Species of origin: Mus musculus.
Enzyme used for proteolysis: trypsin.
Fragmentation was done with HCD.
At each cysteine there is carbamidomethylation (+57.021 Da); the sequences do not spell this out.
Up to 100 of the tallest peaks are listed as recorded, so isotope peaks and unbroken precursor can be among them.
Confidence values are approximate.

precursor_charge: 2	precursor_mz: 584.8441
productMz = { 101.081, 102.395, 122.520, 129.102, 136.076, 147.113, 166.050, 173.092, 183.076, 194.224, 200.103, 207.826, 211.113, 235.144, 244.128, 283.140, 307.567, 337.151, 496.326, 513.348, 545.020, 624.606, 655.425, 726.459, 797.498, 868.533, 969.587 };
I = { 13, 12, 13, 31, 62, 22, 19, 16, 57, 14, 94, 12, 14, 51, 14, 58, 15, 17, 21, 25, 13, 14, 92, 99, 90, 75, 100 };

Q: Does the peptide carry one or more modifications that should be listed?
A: No, none to report.

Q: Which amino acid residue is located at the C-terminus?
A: It is lysine (K).

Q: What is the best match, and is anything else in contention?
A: AQTAAAAAPRIK 0.99

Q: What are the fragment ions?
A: 147.113: y1, 513.348: y4, 655.425: y6, 726.459: y7, 797.498: y8, 868.533: y9, 969.587: y10, 200.103: b2, 129.102: y1-H2O, 496.326: y4-NH3, 183.076: b2-NH3, 283.140: b3-H2O, 173.092: int TA, 244.128: int TAA

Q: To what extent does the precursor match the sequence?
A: Expected m/z 584.8435; deviation +1.1 ppm.